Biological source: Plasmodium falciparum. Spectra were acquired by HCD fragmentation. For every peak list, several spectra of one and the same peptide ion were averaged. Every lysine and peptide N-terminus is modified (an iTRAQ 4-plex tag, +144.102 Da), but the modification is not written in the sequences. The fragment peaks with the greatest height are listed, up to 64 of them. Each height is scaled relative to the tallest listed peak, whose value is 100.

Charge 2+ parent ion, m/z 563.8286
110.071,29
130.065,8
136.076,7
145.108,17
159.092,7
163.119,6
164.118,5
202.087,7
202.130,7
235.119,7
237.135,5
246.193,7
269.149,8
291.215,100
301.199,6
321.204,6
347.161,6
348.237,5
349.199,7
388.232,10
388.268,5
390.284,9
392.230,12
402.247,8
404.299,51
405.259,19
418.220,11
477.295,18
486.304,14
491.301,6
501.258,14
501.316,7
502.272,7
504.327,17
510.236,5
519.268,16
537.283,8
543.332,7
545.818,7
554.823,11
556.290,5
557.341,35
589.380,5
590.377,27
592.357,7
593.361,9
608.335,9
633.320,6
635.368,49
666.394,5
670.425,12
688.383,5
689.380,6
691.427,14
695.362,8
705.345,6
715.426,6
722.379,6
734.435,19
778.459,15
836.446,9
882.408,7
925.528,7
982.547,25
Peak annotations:
cleaved tag 145.11
imm(W) 159.09
b1 202.13
y1 291.22
a2 321.20
b2 349.20
y2 404.30
b3-H2O 418.22
b4-H2O 519.27
b4 537.28
precursor-H2O++ 554.82
y3 590.38
y4 691.43
b5-H2O 705.35
y5 778.46
b6 836.45
y6 925.53
Sequence: GFSTWLK (0.99)
Calculated monoisotopic mass: 1125.6426 Da